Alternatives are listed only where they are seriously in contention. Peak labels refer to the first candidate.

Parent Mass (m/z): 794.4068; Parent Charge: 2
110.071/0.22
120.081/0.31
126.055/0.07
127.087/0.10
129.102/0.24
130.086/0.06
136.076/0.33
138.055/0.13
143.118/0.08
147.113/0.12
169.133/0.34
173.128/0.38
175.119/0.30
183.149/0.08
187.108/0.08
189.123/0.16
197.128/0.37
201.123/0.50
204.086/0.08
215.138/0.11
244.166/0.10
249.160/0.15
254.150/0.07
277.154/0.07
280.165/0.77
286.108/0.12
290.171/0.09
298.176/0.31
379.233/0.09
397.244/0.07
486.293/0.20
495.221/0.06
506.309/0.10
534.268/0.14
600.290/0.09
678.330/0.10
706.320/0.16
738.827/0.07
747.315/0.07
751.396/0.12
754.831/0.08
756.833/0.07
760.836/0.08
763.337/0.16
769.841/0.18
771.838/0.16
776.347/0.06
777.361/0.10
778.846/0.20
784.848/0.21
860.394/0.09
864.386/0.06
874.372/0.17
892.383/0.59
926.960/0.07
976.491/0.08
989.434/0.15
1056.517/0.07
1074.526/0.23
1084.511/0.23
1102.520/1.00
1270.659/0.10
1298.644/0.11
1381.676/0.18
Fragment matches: 189.123: y2; 290.171: y3; 486.293: y5; 706.320: b5; 763.337: b6; 892.383: b7; 989.434: b8; 495.221: b8 2+; 1102.520: b9; 600.290: b10 2+; 1298.644: b11; 874.372: b7-H2O; 1084.511: b9-H2O; 1381.676: b12-H2O; 215.138: a2; 864.386: a7; 1074.526: a9; 280.165: internal-PVT-H2O; 298.176: internal-PVT; 397.244: internal-PVTV; 110.071: immonium H; 136.076: immonium Y
Candidates, best first:
* EIYYHGEPIPVTVA | 0.99
Modifications: none; Elemental formula: C75H110N16O22; Calculated mass: 1586.7981 Da; Share of listed intensity explained: 48%; Bond coverage: 8 of 13; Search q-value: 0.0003; Protein: S-arrestin (SAG, P08168); Position in protein: 212-225; Protein's organism: Bos taurus; Observed mass: 1586.799 Da; Residues whose order the peaks leave open: E1-H5, V13-A14

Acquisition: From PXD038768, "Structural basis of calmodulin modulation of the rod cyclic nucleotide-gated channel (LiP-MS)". The analysed material came from Bos taurus. Recorded for this sample: material: rod outer segment membranes. The sample was digested using trypsin. Mass spectrometer: Orbitrap Exploris 480. Fragmentation method: HCD.